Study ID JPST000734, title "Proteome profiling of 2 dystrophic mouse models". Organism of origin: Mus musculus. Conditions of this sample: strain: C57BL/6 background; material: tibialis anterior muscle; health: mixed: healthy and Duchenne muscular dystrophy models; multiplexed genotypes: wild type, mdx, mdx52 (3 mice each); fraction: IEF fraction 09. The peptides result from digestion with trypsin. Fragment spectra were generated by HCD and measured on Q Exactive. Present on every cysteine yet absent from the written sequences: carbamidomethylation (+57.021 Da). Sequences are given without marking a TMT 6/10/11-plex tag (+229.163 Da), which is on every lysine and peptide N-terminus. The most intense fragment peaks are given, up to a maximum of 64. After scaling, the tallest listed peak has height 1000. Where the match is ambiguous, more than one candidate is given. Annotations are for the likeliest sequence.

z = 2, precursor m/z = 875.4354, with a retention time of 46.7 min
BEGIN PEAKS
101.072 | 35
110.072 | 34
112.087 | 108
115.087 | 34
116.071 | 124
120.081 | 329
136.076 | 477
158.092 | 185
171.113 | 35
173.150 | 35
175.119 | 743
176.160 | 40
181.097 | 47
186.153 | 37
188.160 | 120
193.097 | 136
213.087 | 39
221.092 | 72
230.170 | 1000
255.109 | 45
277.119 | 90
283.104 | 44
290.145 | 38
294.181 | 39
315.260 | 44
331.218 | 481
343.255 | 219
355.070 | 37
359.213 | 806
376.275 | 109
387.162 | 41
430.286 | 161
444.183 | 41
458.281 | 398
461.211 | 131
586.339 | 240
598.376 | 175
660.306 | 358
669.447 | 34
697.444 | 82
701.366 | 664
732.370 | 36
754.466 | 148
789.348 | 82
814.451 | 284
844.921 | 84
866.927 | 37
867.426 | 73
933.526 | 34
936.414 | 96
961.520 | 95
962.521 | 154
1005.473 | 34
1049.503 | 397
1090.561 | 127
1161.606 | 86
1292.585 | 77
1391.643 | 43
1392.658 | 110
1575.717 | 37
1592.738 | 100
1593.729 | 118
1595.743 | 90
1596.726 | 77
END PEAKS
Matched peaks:
mz,ion
175.119,y1 +R
290.145,y2 +D
461.211,y4 +GN
660.306,y6 +AQ
789.348,y7 +E
936.414,y8 +F
1049.503,y9 +L
1292.585,y11 +QD
1391.643,y12 +V
359.213,b1 +E
458.281,b2 +V
586.339,b3 +Q
701.366,b4 +D
814.451,b5 +L
961.520,b6 +F
1090.561,b7 +E
1161.606,b8 +A
158.092,y1-NH3
387.162,y3-NH3
444.183,y4-NH3
331.218,a1
430.286,a2
933.526,a6
866.927,parent-NH3^2+
277.119,FE internal
101.072,imm(Q)
112.087,imm(R-NH3)
120.081,imm(F)
230.170,cleaved tag
867.426,parent-NH3^2+ isotope
Possible identities:
* EVQDLFEAQGNDR	0.99
PTMs: only the fixed ones
Matched intensity: 71%
Cleavages seen: 11 of 12
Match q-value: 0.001
From protein: Protein unc-45 homolog A (Unc45a, Q99KD5)
Position in protein: 807-819